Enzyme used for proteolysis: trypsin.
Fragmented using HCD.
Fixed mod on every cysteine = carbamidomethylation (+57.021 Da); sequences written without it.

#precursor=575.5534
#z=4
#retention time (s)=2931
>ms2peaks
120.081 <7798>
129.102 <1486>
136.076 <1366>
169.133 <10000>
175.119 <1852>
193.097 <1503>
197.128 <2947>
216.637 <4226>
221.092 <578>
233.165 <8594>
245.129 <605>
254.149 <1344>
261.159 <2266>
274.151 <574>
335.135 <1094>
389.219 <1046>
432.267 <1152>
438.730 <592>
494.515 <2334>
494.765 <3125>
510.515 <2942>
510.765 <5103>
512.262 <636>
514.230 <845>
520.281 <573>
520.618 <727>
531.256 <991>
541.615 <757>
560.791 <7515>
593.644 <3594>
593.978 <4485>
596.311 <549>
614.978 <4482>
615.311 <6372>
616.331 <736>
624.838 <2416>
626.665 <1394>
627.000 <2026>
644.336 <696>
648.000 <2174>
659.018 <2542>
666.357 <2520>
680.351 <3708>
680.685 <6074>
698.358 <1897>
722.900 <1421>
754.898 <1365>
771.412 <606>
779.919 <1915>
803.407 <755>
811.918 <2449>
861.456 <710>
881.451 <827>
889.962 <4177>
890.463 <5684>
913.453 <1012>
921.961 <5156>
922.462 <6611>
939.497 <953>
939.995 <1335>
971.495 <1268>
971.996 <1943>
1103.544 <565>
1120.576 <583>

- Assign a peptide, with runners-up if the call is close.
  LFPVGYNLM(ox)KPFLSEDTRR (0.99)

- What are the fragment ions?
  [(175.119, "y1"), (432.267, "y3"), (216.637, "y3^2"), (274.151, "y4^2"), (438.730, "y7^2"), (512.262, "y8^2"), (1120.576, "y9"), (560.791, "y9^2"), (624.838, "y10^2"), (698.358, "y11^2"), (754.898, "y12^2"), (811.918, "y13^2"), (541.615, "y13^3"), (921.961, "y15^2"), (614.978, "y15^3"), (971.495, "y16^2"), (648.000, "y16^3"), (680.351, "y17^3"), (510.515, "y17^4"), (261.159, "b2"), (1103.544, "y9-NH3"), (616.331, "y10-NH3^2"), (666.357, "y11-CH4SO^2"), (722.900, "y12-CH4SO^2"), (779.919, "y13-CH4SO^2"), (803.407, "y13-NH3^2"), (889.962, "y15-CH4SO^2"), (913.453, "y15-NH3^2"), (939.497, "y16-CH4SO^2"), (233.165, "a2"), (169.133, "int(PV-CO)"), (193.097, "int(GY-CO)"), (197.128, "int(PV)"), (221.092, "int(GY)"), (245.129, "int(FP)"), (254.149, "int(PVG)"), (335.135, "int(GYN)"), (389.219, "int(LM(ox)K)"), (531.256, "int(PVGYN)"), (644.336, "int(PVGYNL)"), (120.081, "imm F"), (136.076, "imm Y"), (510.765, "y17^4 iso1"), (615.311, "y15^3 iso1"), (680.685, "y17^3 iso1"), (890.463, "y15-CH4SO^2 iso1"), (922.462, "y15^2 iso1"), (939.995, "y16-CH4SO^2 iso1"), (971.996, "y16^2 iso1")]